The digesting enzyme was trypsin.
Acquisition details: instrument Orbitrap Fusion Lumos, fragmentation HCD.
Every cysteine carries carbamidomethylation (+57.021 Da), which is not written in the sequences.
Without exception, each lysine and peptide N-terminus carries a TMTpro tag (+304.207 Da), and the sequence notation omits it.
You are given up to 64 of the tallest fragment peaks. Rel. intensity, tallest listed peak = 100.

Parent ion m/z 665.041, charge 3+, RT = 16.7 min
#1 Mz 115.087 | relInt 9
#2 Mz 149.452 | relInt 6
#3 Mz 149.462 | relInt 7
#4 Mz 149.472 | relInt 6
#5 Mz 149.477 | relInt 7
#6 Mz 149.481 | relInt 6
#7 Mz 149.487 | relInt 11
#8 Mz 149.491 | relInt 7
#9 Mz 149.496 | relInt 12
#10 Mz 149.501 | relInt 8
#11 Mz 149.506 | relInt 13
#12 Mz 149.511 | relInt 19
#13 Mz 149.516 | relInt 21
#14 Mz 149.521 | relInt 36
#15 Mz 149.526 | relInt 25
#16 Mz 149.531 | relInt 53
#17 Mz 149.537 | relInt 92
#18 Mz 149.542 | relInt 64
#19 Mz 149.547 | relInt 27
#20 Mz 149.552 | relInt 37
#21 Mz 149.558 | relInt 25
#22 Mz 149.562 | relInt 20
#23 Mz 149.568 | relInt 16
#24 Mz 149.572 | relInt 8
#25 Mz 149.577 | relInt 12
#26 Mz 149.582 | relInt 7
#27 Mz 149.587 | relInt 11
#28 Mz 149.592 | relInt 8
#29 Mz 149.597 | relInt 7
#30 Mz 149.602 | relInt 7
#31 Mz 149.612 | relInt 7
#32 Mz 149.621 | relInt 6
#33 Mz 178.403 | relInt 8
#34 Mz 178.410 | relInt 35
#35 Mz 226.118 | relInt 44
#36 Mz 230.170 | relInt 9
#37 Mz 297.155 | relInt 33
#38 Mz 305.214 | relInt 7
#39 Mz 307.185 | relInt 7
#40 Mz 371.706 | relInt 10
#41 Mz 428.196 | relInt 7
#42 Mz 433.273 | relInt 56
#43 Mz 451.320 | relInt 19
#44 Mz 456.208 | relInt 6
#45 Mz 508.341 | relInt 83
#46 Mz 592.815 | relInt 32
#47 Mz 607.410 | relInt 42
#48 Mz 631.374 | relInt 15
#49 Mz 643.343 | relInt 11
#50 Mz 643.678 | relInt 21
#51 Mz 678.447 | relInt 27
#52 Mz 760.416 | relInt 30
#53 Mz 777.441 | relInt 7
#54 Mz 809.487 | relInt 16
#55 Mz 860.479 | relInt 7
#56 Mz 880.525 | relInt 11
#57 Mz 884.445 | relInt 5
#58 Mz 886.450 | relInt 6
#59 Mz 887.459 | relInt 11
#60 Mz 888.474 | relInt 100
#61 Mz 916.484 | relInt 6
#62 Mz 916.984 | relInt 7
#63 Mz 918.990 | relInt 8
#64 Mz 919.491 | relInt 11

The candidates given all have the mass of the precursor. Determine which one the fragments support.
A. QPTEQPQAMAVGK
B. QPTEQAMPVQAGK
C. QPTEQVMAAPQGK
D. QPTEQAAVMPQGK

A - QPTEQPQAMAVGK. The b and y ions that match come to 10 for A, 6 for B, 6 for C and 6 for D.

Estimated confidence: almost certain
Peak assignments: 297.155 int. PQA | 305.214 intact tag | 428.196 int. PQAM | 433.273 b1 | 451.320 y1 | 456.208 int. PTEQ | 508.341 y2 | 607.410 y3 | 631.374 b3 | 678.447 y4 | 760.416 b4 | 809.487 y5 | 860.479 a5 | 880.525 y6 | 888.474 b5